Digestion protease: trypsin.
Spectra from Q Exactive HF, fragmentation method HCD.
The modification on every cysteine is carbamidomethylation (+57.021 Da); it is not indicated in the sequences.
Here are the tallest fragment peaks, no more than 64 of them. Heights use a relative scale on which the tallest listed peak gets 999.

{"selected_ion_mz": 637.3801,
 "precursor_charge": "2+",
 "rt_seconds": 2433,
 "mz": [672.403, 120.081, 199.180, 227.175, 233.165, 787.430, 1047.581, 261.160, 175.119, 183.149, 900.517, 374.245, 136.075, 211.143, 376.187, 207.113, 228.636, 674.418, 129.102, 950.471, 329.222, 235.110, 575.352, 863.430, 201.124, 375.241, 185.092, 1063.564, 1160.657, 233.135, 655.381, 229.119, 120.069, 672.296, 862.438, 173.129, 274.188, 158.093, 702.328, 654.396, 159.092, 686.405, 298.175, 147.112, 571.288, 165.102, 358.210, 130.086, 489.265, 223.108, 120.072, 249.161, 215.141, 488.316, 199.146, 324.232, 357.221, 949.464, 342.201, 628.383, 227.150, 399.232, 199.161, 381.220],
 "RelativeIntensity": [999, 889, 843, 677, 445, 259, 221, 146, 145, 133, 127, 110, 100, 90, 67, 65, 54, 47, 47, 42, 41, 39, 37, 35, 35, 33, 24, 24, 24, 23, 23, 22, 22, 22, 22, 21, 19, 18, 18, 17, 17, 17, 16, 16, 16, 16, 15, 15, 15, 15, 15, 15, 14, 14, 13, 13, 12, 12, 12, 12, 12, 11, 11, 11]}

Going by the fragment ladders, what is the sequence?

Precursor (2+) at m/z 637.3801: neutral mass 1272.746 Da.

y fragments, read from the C-terminus, starting with one water and one proton (19.018):
y1 175.119: +156.101 = R
y2 274.188: +99.069 = V
y3 375.241: +101.053 = T
y4 488.316: +113.075 = L/I
y5 575.352: +87.036 = S
y6 672.403: +97.051 = P
y7 787.430: +115.027 = D
y8 900.517: +113.087 = L/I
y9 1047.581: +147.064 = F
y10 1160.657: +113.076 = L/I
From the end of the y ladder to the whole peptide (MH+): 113.10 = L/I

Series: b; read from: N-terminus; start: a proton (1.007):
b2 227.175: +226.168 = tentatively L/I + L/I
b3 374.245: +147.070 = F

With a calculated mass of 1272.744 Da, ILFIDPSLTVR is the matched peptide. Note that the steps do not separate L from I.

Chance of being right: 99%
Peak labels:
m/z 120.081: imm. F
m/z 158.093: y1-NH3
m/z 173.129: internal SL-CO
m/z 175.119: y1
m/z 185.092: internal PS
m/z 199.180: a2
m/z 201.124: internal SL
m/z 215.141: internal LT
m/z 227.175: b2
m/z 229.119: internal ID
m/z 233.165: internal LF-CO
m/z 261.160: internal LF
m/z 274.188: y2
m/z 298.175: internal PSL
m/z 357.221: y3-H2O
m/z 358.210: y3-NH3
m/z 374.245: b3
m/z 375.241: y3
m/z 376.187: internal FID
m/z 488.316: y4
m/z 575.352: y5
m/z 628.383: precursor-H2O(2+)
m/z 654.396: y6-H2O
m/z 655.381: y6-NH3
m/z 672.403: y6
m/z 787.430: y7
m/z 900.517: y8
m/z 1047.581: y9
m/z 1160.657: y10